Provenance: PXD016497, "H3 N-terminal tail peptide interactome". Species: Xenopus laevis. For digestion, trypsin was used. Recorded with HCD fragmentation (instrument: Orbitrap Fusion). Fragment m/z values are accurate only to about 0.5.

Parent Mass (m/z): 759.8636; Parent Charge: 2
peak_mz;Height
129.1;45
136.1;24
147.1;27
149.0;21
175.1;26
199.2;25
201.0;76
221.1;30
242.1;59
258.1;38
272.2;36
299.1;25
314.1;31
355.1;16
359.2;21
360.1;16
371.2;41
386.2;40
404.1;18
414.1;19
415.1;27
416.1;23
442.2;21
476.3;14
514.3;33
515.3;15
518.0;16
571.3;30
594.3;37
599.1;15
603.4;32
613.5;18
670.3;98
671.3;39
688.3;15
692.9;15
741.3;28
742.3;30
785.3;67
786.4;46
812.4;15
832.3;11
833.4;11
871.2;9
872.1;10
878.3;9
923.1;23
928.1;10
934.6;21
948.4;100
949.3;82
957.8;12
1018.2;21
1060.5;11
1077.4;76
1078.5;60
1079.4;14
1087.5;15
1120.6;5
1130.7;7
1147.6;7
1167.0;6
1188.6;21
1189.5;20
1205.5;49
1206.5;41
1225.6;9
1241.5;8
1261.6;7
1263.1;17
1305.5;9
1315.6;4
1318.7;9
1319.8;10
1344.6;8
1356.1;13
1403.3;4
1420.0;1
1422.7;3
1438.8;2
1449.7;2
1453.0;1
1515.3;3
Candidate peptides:
1. AELQEYDGVQNPR | high, 99%
Chemical formula: C64H99N19O24
Precursor error: +1.1 ppm
Intensity explained: 48%
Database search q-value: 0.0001
Protein match: Membrane-associated progesterone receptor component 1 (pgrmc1.L, Q6GQL5)
Location: 57-69
Organism: Xenopus laevis
Precursor neutral mass: 1517.713 Da
Fragment assignments: 948.4 is y8, 670.3 is y6, 1077.4 is y9, 201.0 is b2, 785.3 is y7, 1078.5 is y9 iso1, 1205.5 is y10, 1206.5 is y10 iso1, 386.2 is y3, 671.3 is y6 iso1, 272.2 is y2, 514.3 is y4, 603.4 is y10++, 314.1 is b3, 571.3 is b5, 175.1 is y1, 136.1 is immonium Y, 442.2 is b4, 1188.6 is y10-NH3, 414.1 is a4, 613.5 is y5, 832.3 is b7-NH3, 1318.7 is y11, 1344.6 is b12